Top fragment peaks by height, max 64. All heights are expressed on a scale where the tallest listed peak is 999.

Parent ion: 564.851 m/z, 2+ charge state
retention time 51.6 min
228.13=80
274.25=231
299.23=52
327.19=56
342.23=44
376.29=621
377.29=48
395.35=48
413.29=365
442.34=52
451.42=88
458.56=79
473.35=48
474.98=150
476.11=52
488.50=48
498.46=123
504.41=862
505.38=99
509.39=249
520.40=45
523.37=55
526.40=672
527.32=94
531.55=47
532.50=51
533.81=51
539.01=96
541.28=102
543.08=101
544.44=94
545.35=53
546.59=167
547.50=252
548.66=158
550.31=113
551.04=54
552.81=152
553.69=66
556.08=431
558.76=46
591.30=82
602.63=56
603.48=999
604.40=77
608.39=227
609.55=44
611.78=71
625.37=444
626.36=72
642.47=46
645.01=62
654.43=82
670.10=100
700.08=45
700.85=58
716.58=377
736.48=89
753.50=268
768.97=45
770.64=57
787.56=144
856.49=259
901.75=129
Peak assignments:
603.48	y(3)
504.41	y(2)
526.40	b(5)
376.29	y(1)
625.37	b(6)
556.08	precursor-H2O 2+
716.58	y(4)
413.29	b(4)
753.50	b(7)
509.39	b(5)-NH3
608.39	b(6)-NH3
787.56	y(5)
901.75	y(6)
505.38	y(2) isotope
527.32	b(5) isotope
736.48	b(7)-NH3
451.42	y(6) 2+
228.13	b(2)
604.40	y(3) isotope
626.36	b(6) isotope
770.64	y(5)-NH3
377.29	y(1) isotope
395.35	b(4)-H2O
342.23	b(3)
609.55	b(6)-NH3 isotope
Best hit: NLNAIVQK(+229.16) - very strong, 99%
Mods: a TMT 6/10/11-plex tag on K8 | Chemical formula: C47[13C]4H90N13[15N]O14 | Theoretical neutral mass: 1127.6865 Da | Share of listed intensity explained: 65% | Protein match: Coronin-1A (Coro1a, O89053) | Protein positions: 439-446 | Species: Mus musculus | Observed mass: 1127.687 Da | Stretches of unproven order: N1-L2

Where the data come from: Taxon: Mus musculus. Experimental condition: strain: RAW 264.7; material: macrophage cells; extract: streptavidin enrichment of probe-crosslinked proteins. Digested with trypsin. Frag. method: CID. Fragment masses are of low resolution, good to about 0.5 m/z.